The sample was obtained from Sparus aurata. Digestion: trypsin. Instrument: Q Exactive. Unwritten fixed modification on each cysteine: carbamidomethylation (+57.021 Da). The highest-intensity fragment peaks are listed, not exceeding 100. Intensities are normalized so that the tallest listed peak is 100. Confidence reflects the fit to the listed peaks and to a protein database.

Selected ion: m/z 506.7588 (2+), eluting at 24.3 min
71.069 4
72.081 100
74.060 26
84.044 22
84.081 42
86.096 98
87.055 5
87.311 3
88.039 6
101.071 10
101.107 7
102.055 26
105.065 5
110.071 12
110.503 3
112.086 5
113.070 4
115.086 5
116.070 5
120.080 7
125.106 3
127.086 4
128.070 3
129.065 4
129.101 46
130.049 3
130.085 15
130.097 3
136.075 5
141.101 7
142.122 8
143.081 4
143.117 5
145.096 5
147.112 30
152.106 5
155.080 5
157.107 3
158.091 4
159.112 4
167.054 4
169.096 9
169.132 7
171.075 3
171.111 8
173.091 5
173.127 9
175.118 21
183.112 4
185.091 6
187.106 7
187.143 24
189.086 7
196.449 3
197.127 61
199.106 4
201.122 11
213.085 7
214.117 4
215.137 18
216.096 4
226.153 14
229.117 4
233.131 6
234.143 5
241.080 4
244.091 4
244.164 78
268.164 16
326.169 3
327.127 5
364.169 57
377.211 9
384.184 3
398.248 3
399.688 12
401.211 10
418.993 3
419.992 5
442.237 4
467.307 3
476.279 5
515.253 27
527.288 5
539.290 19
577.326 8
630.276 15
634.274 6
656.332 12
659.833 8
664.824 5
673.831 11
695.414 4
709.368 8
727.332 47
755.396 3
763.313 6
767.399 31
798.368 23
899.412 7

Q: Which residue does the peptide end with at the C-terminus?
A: That is arginine (R).

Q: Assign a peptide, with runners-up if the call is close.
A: LTAPDNPER
Match probability: 99%
Alternative assignments: none

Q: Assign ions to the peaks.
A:
imm T: 74.06
imm E-H2O: 84.04
imm L/I: 86.10
imm N: 87.06
imm D: 88.04
imm E: 102.06
imm R-NH3: 112.09
y1-H2O: 157.11
y1-NH3: 158.09
y1: 175.12
a2: 187.14
b2-H2O: 197.13
b2: 215.14
b3-H2O: 268.16
internal PDN: 327.13
y6^2: 364.17
y3-NH3: 384.18
y7^2: 399.69
y3: 401.21
y4: 515.25
y5: 630.28
y6: 727.33
y7: 798.37
y8: 899.41

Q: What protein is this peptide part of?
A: Tripartite motif containing 35-28 (trim35-28, A0A671WH86), residues 327 to 335.

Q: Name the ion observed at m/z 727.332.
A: What appears at m/z 727.332 is y6, namely the last 6 residues (PDNPER), charge 1+.

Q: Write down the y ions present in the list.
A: y1, y3, y4, y5, y6, y7 and y8.

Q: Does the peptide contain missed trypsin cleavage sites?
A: Zero.